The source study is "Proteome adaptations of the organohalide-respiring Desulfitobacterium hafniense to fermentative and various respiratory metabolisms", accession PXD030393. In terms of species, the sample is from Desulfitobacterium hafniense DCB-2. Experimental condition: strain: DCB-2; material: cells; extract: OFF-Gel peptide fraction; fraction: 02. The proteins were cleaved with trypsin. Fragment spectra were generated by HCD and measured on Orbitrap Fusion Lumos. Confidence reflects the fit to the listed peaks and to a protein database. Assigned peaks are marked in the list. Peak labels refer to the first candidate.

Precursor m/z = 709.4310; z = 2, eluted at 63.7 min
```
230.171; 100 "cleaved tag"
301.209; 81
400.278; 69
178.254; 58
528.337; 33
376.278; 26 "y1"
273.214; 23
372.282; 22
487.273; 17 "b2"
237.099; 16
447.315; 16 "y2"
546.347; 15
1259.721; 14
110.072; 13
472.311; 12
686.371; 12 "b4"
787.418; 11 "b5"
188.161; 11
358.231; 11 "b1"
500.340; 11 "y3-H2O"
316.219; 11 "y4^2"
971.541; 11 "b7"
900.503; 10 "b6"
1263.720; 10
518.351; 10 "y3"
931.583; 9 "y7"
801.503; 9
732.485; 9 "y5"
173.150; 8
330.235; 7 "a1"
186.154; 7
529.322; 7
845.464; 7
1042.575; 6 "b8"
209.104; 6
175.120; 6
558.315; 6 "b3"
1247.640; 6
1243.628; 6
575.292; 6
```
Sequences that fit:
1. [TMT6plex]-QEAQTLAAK[TMT6plex], 99%
Modifications: a TMT 6/10/11-plex tag on the N-terminus and a TMT 6/10/11-plex tag on K9; Monoisotopic mass: 1416.8342 Da; Matched intensity: 39%; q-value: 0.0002; Protein match: Large ribosomal subunit protein bL9 (rplI, B8G0I9); Order taken from the database: none